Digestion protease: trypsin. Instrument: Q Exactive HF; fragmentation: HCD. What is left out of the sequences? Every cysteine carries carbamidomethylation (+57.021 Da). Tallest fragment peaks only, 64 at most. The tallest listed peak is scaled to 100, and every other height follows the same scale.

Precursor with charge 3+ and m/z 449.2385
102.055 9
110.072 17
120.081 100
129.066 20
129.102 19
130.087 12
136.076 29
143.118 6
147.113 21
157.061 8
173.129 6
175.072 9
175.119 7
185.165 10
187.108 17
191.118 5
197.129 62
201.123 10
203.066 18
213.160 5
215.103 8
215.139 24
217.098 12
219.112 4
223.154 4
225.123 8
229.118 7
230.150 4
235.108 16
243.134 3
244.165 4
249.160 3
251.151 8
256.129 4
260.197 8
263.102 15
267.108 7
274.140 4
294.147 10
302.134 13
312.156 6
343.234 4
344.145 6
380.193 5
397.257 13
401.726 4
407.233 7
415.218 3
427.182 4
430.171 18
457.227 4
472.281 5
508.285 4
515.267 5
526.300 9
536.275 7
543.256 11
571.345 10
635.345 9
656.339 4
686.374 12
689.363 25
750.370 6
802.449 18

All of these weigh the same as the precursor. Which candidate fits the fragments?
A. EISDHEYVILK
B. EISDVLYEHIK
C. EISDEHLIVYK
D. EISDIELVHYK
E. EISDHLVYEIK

B = EISDVLYEHIK. Matched b and y ions stand at 3 for A, 8 for B, 2 for C, 2 for D and 3 for E.

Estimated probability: 99%
Fragment ions: a1 = 102.055, imm H = 110.072, y1-H2O = 129.102, y1-NH3 = 130.087, imm Y = 136.076, y1 = 147.113, a2 = 215.139, b2-H2O = 225.123, b2 = 243.134, y2 = 260.197, int. SDV = 302.134, b3-H2O = 312.156, int. EHI = 380.193, y3 = 397.257, y6^2 = 401.726, int. ISDV = 415.218, b4-H2O = 427.182, int. YEH = 430.171, y4-H2O = 508.285, y4 = 526.300, int. LYEH = 543.256, y5 = 689.363, y6 = 802.449